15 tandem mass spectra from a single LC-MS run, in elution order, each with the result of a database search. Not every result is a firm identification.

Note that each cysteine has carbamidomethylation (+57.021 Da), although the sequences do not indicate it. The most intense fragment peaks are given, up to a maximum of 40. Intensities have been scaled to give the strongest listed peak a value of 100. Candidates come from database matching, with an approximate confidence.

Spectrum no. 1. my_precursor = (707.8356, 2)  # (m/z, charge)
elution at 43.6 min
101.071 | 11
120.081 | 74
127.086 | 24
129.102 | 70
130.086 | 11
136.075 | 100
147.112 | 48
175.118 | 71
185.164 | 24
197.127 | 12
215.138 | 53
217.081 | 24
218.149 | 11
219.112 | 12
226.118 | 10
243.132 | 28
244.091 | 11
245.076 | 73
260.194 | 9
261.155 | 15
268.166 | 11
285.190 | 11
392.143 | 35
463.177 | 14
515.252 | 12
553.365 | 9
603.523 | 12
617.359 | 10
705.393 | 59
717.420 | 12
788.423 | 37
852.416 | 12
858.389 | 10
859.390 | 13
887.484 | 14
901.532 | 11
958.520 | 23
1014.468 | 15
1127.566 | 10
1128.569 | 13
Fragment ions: 175.118 y1, 705.393 y7, 852.416 y8, 245.076 b2, 392.143 b3, 463.177 b4, 788.423 y8-CH4SO, 887.484 y9-CH4SO, 217.081 a2, 120.081 F immonium
Shortlist: {"DEFAVM(+15.99)GTITSAR with an M+1 precursor": "99%"}

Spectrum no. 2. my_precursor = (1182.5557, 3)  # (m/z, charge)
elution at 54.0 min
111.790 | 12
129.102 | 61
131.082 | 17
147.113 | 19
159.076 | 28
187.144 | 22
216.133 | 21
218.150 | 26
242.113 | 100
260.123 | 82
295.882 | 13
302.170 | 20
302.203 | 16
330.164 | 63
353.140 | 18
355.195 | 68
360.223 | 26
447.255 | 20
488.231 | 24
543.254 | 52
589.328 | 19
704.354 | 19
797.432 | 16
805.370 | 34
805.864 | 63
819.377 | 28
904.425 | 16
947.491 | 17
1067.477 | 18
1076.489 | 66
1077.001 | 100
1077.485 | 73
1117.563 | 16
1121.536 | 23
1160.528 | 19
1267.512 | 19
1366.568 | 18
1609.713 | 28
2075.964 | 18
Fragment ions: 147.113 y1, 218.150 y2, 360.223 y4, 447.255 y5, 589.328 y7, 704.354 y8, 819.377 y9, 947.491 y10, 1121.536 y12, 1609.713 y16, 805.370 y16++, 1076.489 y21++, 1160.528 y23++, 159.076 b2, 260.123 b3, 488.231 b5, 129.102 y1-H2O, 1067.477 y21-H2O++, 242.113 b3-H2O, 355.195 b4-H2O, 1077.485 b12-H2O, 131.082 a2, 216.133 internal SK, 330.164 internal TLD, 543.254 internal PPSFN
Shortlist: {"SATLDTSASSSSKPAPPSFNPFEDSSKDDAASAAAK with an M+3 precursor": "90%"}

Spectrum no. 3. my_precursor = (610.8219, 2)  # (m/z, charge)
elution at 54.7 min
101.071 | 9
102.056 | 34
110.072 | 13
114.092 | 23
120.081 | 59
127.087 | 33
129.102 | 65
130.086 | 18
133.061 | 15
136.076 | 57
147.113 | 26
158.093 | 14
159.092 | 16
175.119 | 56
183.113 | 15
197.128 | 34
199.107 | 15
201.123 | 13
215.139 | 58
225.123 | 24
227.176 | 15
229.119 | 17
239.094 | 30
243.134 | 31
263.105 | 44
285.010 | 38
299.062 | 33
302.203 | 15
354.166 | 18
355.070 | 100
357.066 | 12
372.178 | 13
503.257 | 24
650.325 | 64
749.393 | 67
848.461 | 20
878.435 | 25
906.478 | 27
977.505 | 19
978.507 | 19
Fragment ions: 175.119 y1, 503.257 y4, 650.325 y5, 749.393 y6, 848.461 y7, 977.505 y8, 243.134 b2, 372.178 b3, 158.093 y1-NH3, 225.123 b2-H2O, 354.166 b3-H2O, 102.056 a1, 215.139 a2, 201.123 internal EV-CO, 229.119 internal EV, 101.071 Q immonium, 120.081 F immonium, 978.507 y8 isotope
Shortlist: {"ELEVVFAQER with an M+1 precursor": "99%"}

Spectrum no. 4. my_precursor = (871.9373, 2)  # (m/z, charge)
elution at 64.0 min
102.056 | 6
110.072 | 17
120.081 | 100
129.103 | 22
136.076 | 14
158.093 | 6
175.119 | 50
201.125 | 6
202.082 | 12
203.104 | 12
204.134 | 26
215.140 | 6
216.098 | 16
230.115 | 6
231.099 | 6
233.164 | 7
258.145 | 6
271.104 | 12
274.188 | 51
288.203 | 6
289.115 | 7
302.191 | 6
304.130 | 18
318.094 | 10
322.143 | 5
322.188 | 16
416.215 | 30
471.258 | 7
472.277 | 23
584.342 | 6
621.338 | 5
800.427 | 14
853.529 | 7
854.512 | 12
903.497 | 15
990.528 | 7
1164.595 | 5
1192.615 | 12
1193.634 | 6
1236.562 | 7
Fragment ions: 204.134 y2, 416.215 y4, 231.099 b2, 129.103 y1-H2O, 203.104 a2, 102.056 E immonium, 110.072 H immonium, 120.081 F immonium
Shortlist: {"TEGGFLGAEHILTPDGK with an M+1 precursor": "35%", "other": "65%"}

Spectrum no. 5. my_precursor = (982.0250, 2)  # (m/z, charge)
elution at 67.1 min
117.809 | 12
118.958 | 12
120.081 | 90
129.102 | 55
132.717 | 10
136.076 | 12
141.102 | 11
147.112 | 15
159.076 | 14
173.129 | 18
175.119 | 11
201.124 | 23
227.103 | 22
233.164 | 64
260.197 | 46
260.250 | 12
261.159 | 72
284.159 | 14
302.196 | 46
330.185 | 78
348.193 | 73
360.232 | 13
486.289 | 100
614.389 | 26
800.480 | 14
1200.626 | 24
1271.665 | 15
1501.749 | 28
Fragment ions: 147.112 y1, 260.197 y2, 486.289 y4, 614.389 y5, 800.480 y7, 1200.626 y11, 1271.665 y12, 1501.749 y14, 261.159 b2, 348.193 b3, 129.102 y1-H2O, 330.185 b3-H2O, 233.164 a2, 173.129 internal LS-CO, 201.124 internal LS, 227.103 internal PE, 120.081 F immonium
Shortlist: {"FLSITEAGEDVSVKPEIK with an M+1 precursor": "99%"}

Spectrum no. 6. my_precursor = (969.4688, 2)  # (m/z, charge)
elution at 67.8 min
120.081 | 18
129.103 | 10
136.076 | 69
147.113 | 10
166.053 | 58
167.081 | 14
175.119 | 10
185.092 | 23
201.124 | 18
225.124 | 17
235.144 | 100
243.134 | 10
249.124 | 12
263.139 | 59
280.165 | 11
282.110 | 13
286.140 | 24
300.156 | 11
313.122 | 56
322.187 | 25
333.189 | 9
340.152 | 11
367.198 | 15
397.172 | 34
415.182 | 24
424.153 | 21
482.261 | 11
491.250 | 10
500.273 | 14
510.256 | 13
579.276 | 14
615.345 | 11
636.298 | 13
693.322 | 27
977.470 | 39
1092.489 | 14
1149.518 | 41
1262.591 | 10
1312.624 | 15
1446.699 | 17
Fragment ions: 147.113 y1, 367.198 y3, 579.276 y5, 636.298 y6, 693.322 y7, 977.470 y11, 1092.489 y12, 1149.518 y13, 1262.591 y14, 1446.699 y16, 263.139 b2, 491.250 b4, 129.103 y1-H2O, 235.144 a2, 167.081 internal PS-H2O, 185.092 internal PS, 201.124 internal SI, 286.140 internal IGN(+0.98), 136.076 Y immonium
Shortlist: {"YVLDPSIGN(+0.98)GGGLGGPDGYK with an M+1 precursor": "90%"}

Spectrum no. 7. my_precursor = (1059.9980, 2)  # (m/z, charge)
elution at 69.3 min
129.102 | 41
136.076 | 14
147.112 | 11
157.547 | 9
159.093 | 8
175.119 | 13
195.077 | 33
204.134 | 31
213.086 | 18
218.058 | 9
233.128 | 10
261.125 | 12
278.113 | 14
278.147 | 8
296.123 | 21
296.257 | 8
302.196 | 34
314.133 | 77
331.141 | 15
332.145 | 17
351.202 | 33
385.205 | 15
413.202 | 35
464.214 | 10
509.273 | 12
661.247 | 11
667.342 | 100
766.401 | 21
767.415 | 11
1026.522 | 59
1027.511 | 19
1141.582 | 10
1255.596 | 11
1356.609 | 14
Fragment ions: 147.112 y1, 204.134 y2, 351.202 y3, 509.273 y5, 667.342 y7, 766.401 y8, 1026.522 y10, 1255.596 y12, 332.145 b3, 129.102 y1-H2O, 213.086 b2-H2O, 314.133 b3-H2O, 413.202 b4-H2O, 218.058 internal CG, 233.128 internal PY-CO, 261.125 internal PY, 331.141 internal CGL, 136.076 Y immonium
Shortlist: {"ETTVCGLTDNPYVGTSAFGK with an M+2 precursor": "90%"}

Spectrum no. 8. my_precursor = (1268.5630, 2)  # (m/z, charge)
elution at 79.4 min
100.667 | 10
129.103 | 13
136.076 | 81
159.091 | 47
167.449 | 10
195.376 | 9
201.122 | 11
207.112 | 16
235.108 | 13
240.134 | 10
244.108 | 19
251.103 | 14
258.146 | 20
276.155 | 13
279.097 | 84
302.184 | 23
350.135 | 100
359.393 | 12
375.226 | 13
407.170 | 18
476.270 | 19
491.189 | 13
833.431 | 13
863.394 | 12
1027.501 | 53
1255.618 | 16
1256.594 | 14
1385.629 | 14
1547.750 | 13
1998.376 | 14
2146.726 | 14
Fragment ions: 276.155 y2, 375.226 y3, 476.270 y4, 833.431 y7, 1027.501 y9, 1255.618 y11, 1547.750 y13, 279.097 b2, 350.135 b3, 129.103 y1-H2O, 258.146 y2-H2O, 251.103 a2, 201.122 internal TV, 207.112 internal AY-CO, 235.108 internal AY, 244.108 internal GW, 407.170 internal YGW, 136.076 Y immonium, 159.091 W immonium
Shortlist: {"YDAYGWETYEIDGHDLETVEK with an M+3 precursor": "90%"}

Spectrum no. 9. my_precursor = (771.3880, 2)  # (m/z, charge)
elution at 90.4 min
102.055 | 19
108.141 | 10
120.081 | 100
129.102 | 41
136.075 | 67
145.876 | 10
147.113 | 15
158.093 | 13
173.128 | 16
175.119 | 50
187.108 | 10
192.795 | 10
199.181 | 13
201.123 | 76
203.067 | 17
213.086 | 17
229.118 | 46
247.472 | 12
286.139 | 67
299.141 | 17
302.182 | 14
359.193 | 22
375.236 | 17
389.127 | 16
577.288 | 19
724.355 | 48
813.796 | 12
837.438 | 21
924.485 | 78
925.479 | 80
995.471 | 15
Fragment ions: 175.119 y1, 375.236 y3, 577.288 y5, 724.355 y6, 837.438 y7, 924.485 y8, 201.123 b2, 158.093 y1-NH3, 173.128 a2, 203.067 internal SD, 229.118 internal DI, 389.127 internal SDAD, 120.081 F immonium
Shortlist: {"ISDADISIFSDLSR with an M+3 precursor": "95%"}

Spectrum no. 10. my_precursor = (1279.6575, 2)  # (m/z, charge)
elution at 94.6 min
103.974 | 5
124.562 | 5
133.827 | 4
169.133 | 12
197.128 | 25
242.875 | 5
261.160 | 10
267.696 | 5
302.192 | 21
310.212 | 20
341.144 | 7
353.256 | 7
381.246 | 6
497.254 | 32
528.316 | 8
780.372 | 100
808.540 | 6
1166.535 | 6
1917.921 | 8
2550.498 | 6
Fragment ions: 497.254 y4, 780.372 y7, 1166.535 y11, 261.160 b2, 528.316 b5, 169.133 internal PV-CO, 197.128 internal PV, 310.212 internal PVL, 341.144 internal PEN, 381.246 internal LAPV
Shortlist: {"FLAPVLPENPAEISALDPADQGHR with an M+1 precursor": "60%", "other": "40%"}

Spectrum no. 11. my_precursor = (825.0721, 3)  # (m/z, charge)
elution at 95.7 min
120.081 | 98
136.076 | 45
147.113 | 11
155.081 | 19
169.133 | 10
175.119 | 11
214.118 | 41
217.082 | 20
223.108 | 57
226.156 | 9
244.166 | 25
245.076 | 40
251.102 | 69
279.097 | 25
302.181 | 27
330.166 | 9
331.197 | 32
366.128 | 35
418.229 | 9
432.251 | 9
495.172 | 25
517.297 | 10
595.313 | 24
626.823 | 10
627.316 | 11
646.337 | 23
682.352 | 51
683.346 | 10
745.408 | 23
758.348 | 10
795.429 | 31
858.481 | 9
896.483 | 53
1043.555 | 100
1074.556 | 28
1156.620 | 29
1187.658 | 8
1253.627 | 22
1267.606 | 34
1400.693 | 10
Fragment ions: 147.113 y1, 244.166 y2, 331.197 y3, 418.229 y4, 517.297 y5, 646.337 y6, 745.408 y7, 858.481 y8, 1074.556 y10, 1187.658 y11, 214.118 b2, 226.156 y2-H2O, 330.166 internal LSE, 120.081 F immonium, 136.076 Y immonium
Shortlist: {"VNYSGTNTNN(+0.98)FALSELVEVSSPK with an M+2 precursor": "30%", "VNYSGTNTN(+0.98)NFALSELVEVSSPK with an M+2 precursor": "30%", "VNYSGTN(+0.98)TNNFALSELVEVSSPK with an M+2 precursor": "25%", "other": "15%"}

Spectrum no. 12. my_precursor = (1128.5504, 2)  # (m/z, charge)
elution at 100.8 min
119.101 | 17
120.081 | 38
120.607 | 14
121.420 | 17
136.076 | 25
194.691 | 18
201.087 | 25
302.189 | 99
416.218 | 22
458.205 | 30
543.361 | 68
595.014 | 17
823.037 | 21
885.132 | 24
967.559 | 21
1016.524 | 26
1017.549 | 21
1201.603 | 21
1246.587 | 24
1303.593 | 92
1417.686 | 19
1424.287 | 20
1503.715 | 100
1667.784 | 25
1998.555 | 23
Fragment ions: 543.361 y5, 1016.524 y10, 1246.587 y12, 1303.593 y13, 1503.715 y15, 201.087 b2, 458.205 b5-H2O, 120.081 F immonium, 136.076 Y immonium
Shortlist: {"EAFAGLYSLGDDASAEDLAAIR with an M+1 precursor": "90%"}

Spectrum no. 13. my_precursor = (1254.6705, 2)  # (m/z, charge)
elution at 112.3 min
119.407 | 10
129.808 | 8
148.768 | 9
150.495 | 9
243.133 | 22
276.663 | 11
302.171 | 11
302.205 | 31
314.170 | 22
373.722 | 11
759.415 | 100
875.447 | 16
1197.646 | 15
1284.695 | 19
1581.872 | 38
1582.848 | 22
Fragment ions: 759.415 y6, 1197.646 y10, 1284.695 y11, 1581.872 y14, 243.133 b2, 314.170 b3
Shortlist: {"LEALNPTTSPTVSPLLN(+0.98)GVWELR": "90%"}

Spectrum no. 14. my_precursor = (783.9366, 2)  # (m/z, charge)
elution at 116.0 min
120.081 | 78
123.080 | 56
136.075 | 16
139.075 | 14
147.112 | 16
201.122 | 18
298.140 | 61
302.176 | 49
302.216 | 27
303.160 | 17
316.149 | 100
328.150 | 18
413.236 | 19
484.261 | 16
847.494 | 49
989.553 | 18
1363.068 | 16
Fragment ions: 147.112 y1, 847.494 y7, 201.122 b2, 316.149 b3, 298.140 b3-H2O, 328.150 internal PTE, 120.081 F immonium
Shortlist: {"LSDLFAAPTEILFK with an M+2 precursor": "90%"}

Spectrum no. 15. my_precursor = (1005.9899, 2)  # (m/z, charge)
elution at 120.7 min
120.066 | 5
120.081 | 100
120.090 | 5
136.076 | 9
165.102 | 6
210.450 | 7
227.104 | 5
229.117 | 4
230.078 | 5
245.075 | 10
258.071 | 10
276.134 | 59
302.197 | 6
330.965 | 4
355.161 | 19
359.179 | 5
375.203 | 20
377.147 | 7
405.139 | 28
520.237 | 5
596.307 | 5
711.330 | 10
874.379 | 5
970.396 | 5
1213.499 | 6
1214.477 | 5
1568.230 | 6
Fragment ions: 120.066 y1, 711.330 y6, 276.134 b2, 375.203 b3, 227.104 internal PE, 229.117 internal LD, 245.075 internal DE, 355.161 internal PEQ, 520.237 internal IQDY, 596.307 internal PEQIQ, 120.081 F immonium, 136.076 Y immonium
Shortlist: {"FQVLTPEQIQDYLDEAT with an M+1 precursor": "75%", "other": "25%"}

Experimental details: Sample origin: Phaeodactylum tricornutum. The study provides a reference proteome of the model diatom Phaeodactylum tricornutum under nitrogen shortage. Cells were grown for 7 days in triplicate flasks in nitrogen-rich (10N10P) or nitrate-free (00N10P) artificial seawater medium, and proteomes were compared by label-free quantitative proteomics. The sample: strain: Pt1 CCMP2561; material: cells; time: 7 days. Enzyme used for proteolysis: trypsin. For these measurements the instrument was Q Exactive HF and fragmentation was done by HCD.